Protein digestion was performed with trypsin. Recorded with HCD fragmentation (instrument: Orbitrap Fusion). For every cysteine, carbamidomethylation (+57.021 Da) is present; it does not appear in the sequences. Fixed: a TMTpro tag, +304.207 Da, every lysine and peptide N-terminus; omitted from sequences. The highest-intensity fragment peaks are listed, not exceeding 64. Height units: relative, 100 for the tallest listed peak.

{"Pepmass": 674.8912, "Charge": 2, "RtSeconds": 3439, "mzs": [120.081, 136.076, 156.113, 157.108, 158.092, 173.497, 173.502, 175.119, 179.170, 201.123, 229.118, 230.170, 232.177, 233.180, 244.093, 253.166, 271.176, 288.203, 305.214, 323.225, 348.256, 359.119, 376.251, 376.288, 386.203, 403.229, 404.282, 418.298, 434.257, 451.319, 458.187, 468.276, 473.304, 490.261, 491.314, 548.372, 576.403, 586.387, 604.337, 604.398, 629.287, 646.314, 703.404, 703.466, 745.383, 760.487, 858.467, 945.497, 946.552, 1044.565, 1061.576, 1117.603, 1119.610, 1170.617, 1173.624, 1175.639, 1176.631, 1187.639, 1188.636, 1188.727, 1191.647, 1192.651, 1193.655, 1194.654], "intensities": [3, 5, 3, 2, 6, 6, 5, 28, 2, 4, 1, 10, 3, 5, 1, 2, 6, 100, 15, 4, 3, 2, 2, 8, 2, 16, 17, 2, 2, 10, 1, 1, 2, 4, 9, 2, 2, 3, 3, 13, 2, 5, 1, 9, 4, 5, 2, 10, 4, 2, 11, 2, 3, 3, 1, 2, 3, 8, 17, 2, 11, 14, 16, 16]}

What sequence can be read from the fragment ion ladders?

For the precursor at m/z 674.8912 in charge state 2+, the neutral mass is 1347.768 Da.

Here is the y series, read from the C-terminus and starting from water plus a proton (19.018):
y1 175.119: +156.101 = R
y2 288.203: +113.084 = L/I
y3 403.229: +115.026 = D
y(n) 646.314: +243.085 = a gap (could be D + Q, or E + N, or G + W, in either order)
y(n) 745.383: +99.069 = V
y(n) 858.467: +113.084 = L/I
y(n) 945.497: +87.030 = S
Delta (MH+ - last y): 403.28 = V with the terminal +304.21

b ladder from the N-terminus, baseline proton = 1.007:
b1 404.282: +403.275 = V with the terminal +304.21
b2 491.314: +87.032 = S
b3 604.398: +113.084 = L/I
b4 703.466: +99.068 = V
b5 760.487: +57.021 = G
b(n) 946.552: +186.065 = a gap (could be W, or A + D, or E + G, in either order)
b(n) 1061.576: +115.024 = D
Last b ion to MH+ minus water: 269.19 = a gap (could be L/I + R, in either order)

The steps fix VSLVG{186.065}DLR, where a mass stands for residues that they leave open. L stands for leucine or isoleucine, which have the same mass.

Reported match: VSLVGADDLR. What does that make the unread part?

Gap 186.065 -> AD (186.064)
The whole peptide comes to 1347.768 Da, against 1347.768 measured.

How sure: confident
Peak identities:
157.108 y1-H2O+
158.092 y1-NH3+
175.119 y1+
201.123 internal-SL
229.118 internal-DL
244.093 internal-GAD
271.176 y2-NH3+
288.203 y2+
305.214 intact tag
359.119 internal-GADD
376.288 a1+
386.203 y3-NH3+
403.229 y3+
404.282 b1+
473.304 b2-H2O+
491.314 b2+
576.403 a3+
586.387 b3-H2O+
604.398 b3+
629.287 y6-NH3+
646.314 y6+
703.466 b4+
745.383 y7+
760.487 b5+
858.467 y8+
945.497 y9+
946.552 b7+
1061.576 b8+